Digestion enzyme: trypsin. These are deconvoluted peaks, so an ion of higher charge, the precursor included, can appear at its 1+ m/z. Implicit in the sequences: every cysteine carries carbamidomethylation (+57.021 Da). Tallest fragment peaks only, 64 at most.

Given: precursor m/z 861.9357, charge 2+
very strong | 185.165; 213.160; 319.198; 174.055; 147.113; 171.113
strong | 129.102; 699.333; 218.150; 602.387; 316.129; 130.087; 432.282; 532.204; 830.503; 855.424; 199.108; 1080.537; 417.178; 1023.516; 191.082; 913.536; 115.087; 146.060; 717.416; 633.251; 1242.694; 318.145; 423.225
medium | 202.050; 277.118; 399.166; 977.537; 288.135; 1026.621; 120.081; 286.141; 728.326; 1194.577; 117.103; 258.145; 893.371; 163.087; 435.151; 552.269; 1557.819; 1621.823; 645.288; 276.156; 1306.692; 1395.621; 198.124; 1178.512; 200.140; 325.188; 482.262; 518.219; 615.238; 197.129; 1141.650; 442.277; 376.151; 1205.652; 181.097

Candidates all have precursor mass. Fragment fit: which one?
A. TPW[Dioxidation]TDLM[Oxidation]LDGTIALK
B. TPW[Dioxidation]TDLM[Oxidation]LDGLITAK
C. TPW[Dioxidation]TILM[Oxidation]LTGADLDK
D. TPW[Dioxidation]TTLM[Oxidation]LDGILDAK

B
Count the b and y ions that match: 14 for A, 16 for B, 7 for C and 8 for D.

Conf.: 90%
Peaks accounted for:
129.10,y_1-H2O
130.09,y_1-NH3
147.11,y_1
171.11,a_2
181.10,b_2-H2O
199.11,b_2
200.14,y_2-H2O
218.15,y_2
286.14,LDG internal
319.20,y_3
376.15,DLM[Oxidation] internal
399.17,b_3-H2O
417.18,b_3
432.28,y_4
435.15,W[Dioxidation]TD internal
532.20,PW[Dioxidation]TD internal
602.39,y_6
615.24,b_5-H2O
633.25,b_5
645.29,PW[Dioxidation]TDL internal
717.42,y_7
728.33,b_6-H2O
830.50,y_8
893.37,b_7
913.54,y_9-CH4SO
977.54,y_9
1026.62,y_10-CH4SO
1141.65,y_11-CH4SO
1178.51,b_10
1205.65,y_11
1242.69,y_12-CH4SO
1306.69,y_12
1557.82,y_14-CH4SO
1621.82,y_14